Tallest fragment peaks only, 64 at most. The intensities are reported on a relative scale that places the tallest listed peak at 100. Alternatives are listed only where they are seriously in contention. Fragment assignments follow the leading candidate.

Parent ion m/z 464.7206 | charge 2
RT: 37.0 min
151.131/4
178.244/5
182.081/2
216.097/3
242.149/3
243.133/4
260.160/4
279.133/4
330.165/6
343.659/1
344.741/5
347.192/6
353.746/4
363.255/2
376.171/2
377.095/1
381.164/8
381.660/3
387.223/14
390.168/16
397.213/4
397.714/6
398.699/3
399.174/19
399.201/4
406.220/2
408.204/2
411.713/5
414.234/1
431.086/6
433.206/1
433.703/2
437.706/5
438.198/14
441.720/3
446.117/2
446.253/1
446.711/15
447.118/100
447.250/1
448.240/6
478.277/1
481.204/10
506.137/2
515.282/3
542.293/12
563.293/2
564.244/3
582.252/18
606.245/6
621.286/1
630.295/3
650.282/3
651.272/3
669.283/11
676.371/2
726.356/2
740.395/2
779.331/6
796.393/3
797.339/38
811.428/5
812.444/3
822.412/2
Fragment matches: y2 +QL 260.160, y3 +S 347.192, y4 +T 448.240, b4 481.204, b5 +T 582.252, b6 +S 669.283, b7 +Q 797.339, b7++ 399.174, y2-H2O 242.149, y2-NH3 243.133, y3-NH3 330.165, y7-NH3++ 398.699, b5-H2O 564.244, b6-H2O 651.272, b7-H2O 779.331, b7-H2O++ 390.168
Candidate peptides:
1. DHDITSQL - 0.95
Molecular formula: C38H61N11O16; Precursor mass error: -3.4 ppm; Bonds covered: 4 of 7; Taxon: Homo sapiens; Order not shown by the fragments: D1-I4

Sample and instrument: Derived from Homo sapiens. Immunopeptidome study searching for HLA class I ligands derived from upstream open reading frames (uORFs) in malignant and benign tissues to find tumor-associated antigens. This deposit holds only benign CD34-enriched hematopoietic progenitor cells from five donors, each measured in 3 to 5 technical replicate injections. Sample conditions: material: CD34-enriched hematopoietic progenitor cells from mobilized blood; clinical group: benign (no hematological malignancy); extract: HLA class I peptides (W6/32 immunoaffinity); method: nano-LC-MS/MS, Orbitrap Fusion Lumos, CID, positive. The experiment did not involve protease digestion of the sample. MS/MS fragmentation: CID.